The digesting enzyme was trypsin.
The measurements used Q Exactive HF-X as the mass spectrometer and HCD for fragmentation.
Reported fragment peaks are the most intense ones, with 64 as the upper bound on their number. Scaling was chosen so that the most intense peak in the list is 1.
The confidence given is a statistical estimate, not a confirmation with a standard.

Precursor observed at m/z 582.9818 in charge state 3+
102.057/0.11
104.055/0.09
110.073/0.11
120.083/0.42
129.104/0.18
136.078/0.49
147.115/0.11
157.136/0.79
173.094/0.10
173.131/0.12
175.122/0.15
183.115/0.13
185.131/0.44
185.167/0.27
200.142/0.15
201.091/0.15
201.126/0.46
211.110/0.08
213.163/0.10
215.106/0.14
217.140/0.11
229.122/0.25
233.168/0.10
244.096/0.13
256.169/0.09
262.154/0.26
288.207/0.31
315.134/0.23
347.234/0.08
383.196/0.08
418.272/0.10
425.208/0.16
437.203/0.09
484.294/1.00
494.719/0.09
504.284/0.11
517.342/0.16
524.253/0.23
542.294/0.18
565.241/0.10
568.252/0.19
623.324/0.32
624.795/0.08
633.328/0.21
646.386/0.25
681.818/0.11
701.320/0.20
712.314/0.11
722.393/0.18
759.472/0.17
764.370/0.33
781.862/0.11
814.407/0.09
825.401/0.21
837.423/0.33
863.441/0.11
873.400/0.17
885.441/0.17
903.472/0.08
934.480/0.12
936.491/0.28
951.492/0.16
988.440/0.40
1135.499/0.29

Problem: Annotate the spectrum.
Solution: immonium E at 102.057 | immonium H at 110.073 | immonium F at 120.083 | y(1)-H2O at 129.104 | immonium Y at 136.078 | y(1) at 147.115 | y(4)-NH3²⁺ at 201.126 | y(3) at 347.234 | y(4) at 418.272 | y(5) at 517.342 | y(6) at 646.386 | b(6) at 712.314 | y(7) at 759.472 | b(7) at 825.401

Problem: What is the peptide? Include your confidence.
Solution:
1. FTNHPDIYLEVATVK | 99%
Probable co-eluting peptide: EVVDVVFDSR (2+), giving y(1) at 175.122 | b(2) at 229.122 | y(2) at 262.154 | y(4) at 524.253 | b(5) at 542.294 | y(5) at 623.324 | y(6) at 722.393 | y(7) at 837.423 | y(8) at 936.491